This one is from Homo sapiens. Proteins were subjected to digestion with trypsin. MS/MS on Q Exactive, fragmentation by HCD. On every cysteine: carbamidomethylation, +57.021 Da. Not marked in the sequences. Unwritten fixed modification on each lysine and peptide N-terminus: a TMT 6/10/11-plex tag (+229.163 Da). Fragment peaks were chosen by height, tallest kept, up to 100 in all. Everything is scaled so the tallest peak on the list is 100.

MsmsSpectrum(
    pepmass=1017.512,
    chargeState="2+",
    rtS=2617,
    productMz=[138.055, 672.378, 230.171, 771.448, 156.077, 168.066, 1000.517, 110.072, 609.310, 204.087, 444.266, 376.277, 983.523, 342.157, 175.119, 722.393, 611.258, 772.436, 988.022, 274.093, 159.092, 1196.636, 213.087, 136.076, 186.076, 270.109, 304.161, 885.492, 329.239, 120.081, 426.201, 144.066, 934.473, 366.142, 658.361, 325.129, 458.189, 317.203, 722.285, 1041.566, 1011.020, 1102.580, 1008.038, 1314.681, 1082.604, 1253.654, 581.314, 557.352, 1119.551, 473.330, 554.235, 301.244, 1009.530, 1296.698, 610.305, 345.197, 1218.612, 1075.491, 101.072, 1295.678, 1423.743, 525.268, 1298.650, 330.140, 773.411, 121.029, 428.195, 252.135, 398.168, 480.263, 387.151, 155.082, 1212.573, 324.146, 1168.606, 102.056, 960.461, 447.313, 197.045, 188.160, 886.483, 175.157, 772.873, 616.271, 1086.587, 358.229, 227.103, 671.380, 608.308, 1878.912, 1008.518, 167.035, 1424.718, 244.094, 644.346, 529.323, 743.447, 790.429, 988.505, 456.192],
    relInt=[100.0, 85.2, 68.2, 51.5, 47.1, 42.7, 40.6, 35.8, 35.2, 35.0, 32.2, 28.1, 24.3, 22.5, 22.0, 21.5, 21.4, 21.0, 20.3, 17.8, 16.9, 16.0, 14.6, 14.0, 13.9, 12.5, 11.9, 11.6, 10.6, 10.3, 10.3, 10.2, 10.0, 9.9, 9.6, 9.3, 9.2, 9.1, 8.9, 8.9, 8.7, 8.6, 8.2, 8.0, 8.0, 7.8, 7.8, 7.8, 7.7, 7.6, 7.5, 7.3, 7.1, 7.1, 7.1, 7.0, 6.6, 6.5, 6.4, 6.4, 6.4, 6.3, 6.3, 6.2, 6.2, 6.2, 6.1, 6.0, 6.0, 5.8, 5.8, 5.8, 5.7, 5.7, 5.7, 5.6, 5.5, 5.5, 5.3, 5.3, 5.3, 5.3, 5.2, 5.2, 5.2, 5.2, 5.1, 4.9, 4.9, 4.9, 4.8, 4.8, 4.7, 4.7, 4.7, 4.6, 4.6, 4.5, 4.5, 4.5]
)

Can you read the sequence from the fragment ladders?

The uncharged mass of the precursor at m/z 1017.512 (2+) is 2033.009 Da.

y ladder (C-terminus first), start = water + proton (19.018):
y1 156.077: +137.059 = H
y2 342.157: +186.080 = W
y4 554.235: +212.078 = a gap that could be D + P
y5 611.258: +57.023 = G
Delta (MH+ - last y): 1422.76 = an unresolved gap

b series from the N-terminal end, starting value H+ (1.007):
b1 329.239: +328.232 = V with the terminal +229.16
b2 444.266: +115.027 = D
b3 557.352: +113.086 = L/I
b4 672.378: +115.026 = D
b5 771.448: +99.070 = V
b7 983.523: +212.075 = a gap that could be D + P
b8 1082.604: +99.081 = V
b9 1196.636: +114.032 = N

Joining the ladders at b 1196.636 and y 611.258: 227.13 = a gap that could be A + R, or L/I + N, or Q + V

Together the steps give VDLDV[212.075]VN[227.13]G[212.078]WH, with each open stretch written as its mass. Any L could be I.

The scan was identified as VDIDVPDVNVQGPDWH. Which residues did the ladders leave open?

212.075 Da is PD, whose residues add up to 212.080.
227.13 Da is VQ, whose residues add up to 227.127.
212.078 Da is PD, whose residues add up to 212.080.
Whole peptide: calculated 2033.006 Da, measured 2033.009.

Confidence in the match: almost certain
Interpreted peaks:
- y1 +H, 156.077
- y2 +W, 342.157
- y4 +PD, 554.235
- y5 +G, 611.258
- b1 +V, 329.239
- b2 +D, 444.266
- b3 +I, 557.352
- b4 +D, 672.378
- b5 +V, 771.448
- b7 +PD, 983.523
- b8 +V, 1082.604
- b9 +N, 1196.636
- y2-H2O, 324.146
- y6-NH3, 722.285
- a1, 301.244
- a5, 743.447
- prec-H2O++, 1008.518
- GPD internal, 270.109
- QGPD internal, 398.168
- PDVN internal, 426.201
- GPDW internal, 456.192
- PDVNV internal, 525.268
- immonium Q, 101.072
- immonium H, 110.072
- immonium W, 159.092
- whole tag, 230.171